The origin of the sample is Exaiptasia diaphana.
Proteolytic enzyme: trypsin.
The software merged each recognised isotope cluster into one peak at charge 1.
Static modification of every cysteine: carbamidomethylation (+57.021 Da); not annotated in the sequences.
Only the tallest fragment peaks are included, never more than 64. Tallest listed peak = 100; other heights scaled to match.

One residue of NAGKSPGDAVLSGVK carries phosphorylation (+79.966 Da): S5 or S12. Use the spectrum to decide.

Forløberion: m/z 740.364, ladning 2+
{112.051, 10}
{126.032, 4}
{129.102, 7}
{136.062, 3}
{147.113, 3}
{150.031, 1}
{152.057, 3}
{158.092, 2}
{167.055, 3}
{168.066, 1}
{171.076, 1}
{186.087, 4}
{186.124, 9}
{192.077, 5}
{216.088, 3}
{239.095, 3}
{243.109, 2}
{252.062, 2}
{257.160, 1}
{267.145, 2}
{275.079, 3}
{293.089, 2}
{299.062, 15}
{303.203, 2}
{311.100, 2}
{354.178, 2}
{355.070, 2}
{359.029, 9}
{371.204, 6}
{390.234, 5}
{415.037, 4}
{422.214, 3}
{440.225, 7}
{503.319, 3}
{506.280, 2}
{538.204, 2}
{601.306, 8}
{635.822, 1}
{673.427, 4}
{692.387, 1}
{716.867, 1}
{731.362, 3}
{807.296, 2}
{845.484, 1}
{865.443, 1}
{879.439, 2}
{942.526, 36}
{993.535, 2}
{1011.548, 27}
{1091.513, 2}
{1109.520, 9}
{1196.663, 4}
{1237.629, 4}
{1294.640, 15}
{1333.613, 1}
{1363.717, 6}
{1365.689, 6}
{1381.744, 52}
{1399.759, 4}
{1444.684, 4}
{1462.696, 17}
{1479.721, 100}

The ions y4 at 390.234, y7 at 673.427 and y10 at 942.526 fit S5 and not S12. The modification resides on S5; written in full, NAGKS(ph)PGDAVLSGVK.

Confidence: near certain
What each peak is: 129.10 (y1-H2O), 147.11 (y1), 158.09 (a2), 186.09 (b2), 243.11 (b3), 257.16 (internal-AGK), 303.20 (y3), 354.18 (b4-NH3), 371.20 (b4), 390.23 (y4), 440.23 (b5-H3PO4), 503.32 (y5), 506.28 (y11-H3PO4++), 538.20 (b5), 673.43 (y7), 731.36 (precursor-H2O++), 807.30 (b8), 845.48 (y9), 879.44 (b10-H3PO4), 942.53 (y10), 1011.55 (y11-H3PO4), 1091.51 (y11-H2O), 1109.52 (y11), 1196.66 (y13-H3PO4), 1237.63 (y12), 1294.64 (y13), 1333.61 (b14), 1365.69 (y14), 1479.72 (precursor)